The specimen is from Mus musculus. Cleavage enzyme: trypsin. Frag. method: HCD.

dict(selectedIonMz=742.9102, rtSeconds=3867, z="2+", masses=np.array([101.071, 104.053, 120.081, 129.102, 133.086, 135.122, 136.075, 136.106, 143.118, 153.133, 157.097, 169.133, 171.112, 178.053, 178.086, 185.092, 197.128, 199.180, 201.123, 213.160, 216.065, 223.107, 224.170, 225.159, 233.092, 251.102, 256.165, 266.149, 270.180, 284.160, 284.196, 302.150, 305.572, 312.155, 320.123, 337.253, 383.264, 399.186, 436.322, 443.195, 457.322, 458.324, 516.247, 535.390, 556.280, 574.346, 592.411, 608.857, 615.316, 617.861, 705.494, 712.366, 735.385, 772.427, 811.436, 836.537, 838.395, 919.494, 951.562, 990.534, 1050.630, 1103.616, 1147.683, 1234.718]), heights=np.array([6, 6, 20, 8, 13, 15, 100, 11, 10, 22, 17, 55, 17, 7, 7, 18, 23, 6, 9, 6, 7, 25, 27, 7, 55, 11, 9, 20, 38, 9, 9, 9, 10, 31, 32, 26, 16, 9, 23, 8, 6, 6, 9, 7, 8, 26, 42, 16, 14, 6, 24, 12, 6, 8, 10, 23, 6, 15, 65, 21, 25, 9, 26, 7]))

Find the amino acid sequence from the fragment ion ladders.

The precursor's neutral mass is 1483.806 Da, given m/z 742.9102 and charge 2+.

In the y series, reading runs from the C-terminus and begins at water plus a proton (19.018):
y1 153.133: +134.115 = K(+6.02)
y2 224.170: +71.037 = A
y3 337.253: +113.083 = L/I
y4 436.322: +99.069 = V
y5 535.390: +99.068 = V
y6 592.411: +57.021 = G
y7 705.494: +113.083 = L/I
y8 836.537: +131.043 = M
y9 951.562: +115.025 = D
y10 1050.630: +99.068 = V
y11 1147.683: +97.053 = P
y12 1234.718: +87.035 = S
What is left from the last y ion to MH+: 250.10 = a gap that fits S + Y (order open)

That gives <gap 250.10>SPVDMLGVVLAK[Label:13C(6)]; these steps do not settle the rest. L stands for leucine or isoleucine, which have the same mass.

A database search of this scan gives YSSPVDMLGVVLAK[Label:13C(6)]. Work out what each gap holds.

250.10: YS, 250.095 by calculation
Total: 1483.805 Da calculated, 1483.806 Da from the precursor.

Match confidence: high, 99%
Ions assigned: 104.053: imm. M; 129.102: internal GV-CO; 135.122: y1-H2O; 136.075: imm. Y; 136.106: y1-NH3; 143.118: internal LG-CO; 153.133: y1; 157.097: internal GV; 169.133: internal PV-CO; 171.112: internal LG; 185.092: internal SP; 197.128: internal PV; 213.160: internal VL; 223.107: a2; 224.170: y2; 233.092: b2-H2O; 251.102: b2; 256.165: internal GVV; 266.149: internal SPV-H2O; 270.180: internal LGV; 284.160: internal SPV; 284.196: internal VLA; 312.155: internal PVD; 320.123: b3-H2O; 337.253: y3; 383.264: internal VVLA; 399.186: internal SPVD; 436.322: y4; 443.195: internal PVDM; 516.247: b5-H2O; 535.390: y5; 556.280: internal PVDML; 574.346: y11²⁺; 592.411: y6; 608.857: y12-H2O²⁺; 617.861: y12²⁺; 705.494: y7; 836.537: y8; 951.562: y9; 1050.630: y10; 1147.683: y11; 1234.718: y12